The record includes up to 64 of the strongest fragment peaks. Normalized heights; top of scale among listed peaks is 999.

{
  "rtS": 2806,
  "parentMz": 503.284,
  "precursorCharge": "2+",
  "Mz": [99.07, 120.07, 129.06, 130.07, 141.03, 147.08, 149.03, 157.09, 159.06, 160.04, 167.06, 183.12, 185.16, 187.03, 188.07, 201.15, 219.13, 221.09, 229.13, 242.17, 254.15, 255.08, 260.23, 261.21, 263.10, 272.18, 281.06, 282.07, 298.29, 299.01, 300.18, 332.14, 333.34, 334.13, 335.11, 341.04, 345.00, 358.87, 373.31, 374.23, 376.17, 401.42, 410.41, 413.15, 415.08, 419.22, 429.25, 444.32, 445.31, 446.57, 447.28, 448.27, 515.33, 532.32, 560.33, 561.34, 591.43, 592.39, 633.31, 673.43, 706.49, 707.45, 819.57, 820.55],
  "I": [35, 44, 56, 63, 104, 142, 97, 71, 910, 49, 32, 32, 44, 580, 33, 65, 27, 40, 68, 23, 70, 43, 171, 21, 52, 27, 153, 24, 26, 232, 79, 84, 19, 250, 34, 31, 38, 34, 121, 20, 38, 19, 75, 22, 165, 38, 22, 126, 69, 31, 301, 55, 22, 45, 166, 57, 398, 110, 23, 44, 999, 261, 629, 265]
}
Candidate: DAIDFALLK - very low, 25% / DALDFALLK - very low, 25% / DAIDFALIK - very low, 25% / DALDFALIK - very low, 15%
Neutral mass: 1004.553 Da
Matched peaks for the first candidate: immonium F (120.07), y1-NH3 (130.07), y1 (147.08), a2 (159.06), b2 (187.03), y2-H2O (242.17), y2 (260.23), a3 (272.18), b3 (300.18), y3 (373.31), y3 isotope (374.23), b4 (415.08), y4 (444.32), y5 (591.43), y5 isotope (592.39), b6 (633.31), y6 (706.49), y6 isotope (707.45), y7 (819.57), y7 isotope (820.55)

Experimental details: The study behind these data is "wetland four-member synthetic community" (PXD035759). Experimental condition: organism: Ruminiclostridium cellulolyticum + Desulfovibrio vulgaris + Methanospirillum hungatei + Methanosaeta concilii; strain: H10 + Hildenborough + JF-1 + GP6; material: cells (quad-culture cell pellet); medium: modified VM medium with 10 g/L cellulose. The peptides come from proteins digested with trypsin. Fragmentation: HCD; instrument: LTQ Orbitrap Elite. MS2 resolution: low (0.5 m/z tolerance).